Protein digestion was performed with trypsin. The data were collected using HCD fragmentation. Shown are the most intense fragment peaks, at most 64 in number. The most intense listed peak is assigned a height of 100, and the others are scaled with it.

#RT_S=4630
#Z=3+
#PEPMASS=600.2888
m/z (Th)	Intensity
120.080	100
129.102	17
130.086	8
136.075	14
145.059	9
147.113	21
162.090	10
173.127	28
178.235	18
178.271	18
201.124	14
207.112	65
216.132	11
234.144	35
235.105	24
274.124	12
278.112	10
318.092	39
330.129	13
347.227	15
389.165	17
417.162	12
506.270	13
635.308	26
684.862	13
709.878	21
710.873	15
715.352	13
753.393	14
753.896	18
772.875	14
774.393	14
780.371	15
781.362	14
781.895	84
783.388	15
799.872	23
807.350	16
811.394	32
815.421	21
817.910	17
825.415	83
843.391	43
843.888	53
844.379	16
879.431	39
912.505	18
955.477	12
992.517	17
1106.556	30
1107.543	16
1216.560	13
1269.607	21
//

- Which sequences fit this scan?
  ISDDVYNIVM[Oxidation]ENKDK (99%)

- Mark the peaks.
  - 147.113: y1
- 780.371: y6
- 879.431: y7
- 992.517: y8
- 1106.556: y9
- 1269.607: y10
- 635.308: y10(2+)
- 799.872: y13(2+)
- 843.391: y14(2+)
- 201.124: b2
- 807.350: b7
- 129.102: y1-18
- 130.086: y1-17
- 811.394: y14-64(2+)
- 173.127: a2
- 318.092: internal SDD
- 330.129: internal DDV
- 417.162: internal SDDV
- 136.075: immonium Y
- 843.888: y14(2+) iso1

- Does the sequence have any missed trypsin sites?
  It contains 1, located after K13.

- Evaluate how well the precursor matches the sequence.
  The theoretical m/z is 600.2891, which gives an error of -0.5 ppm.

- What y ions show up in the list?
  y1, y6, y7, y8, y9, y10, y13 and y14.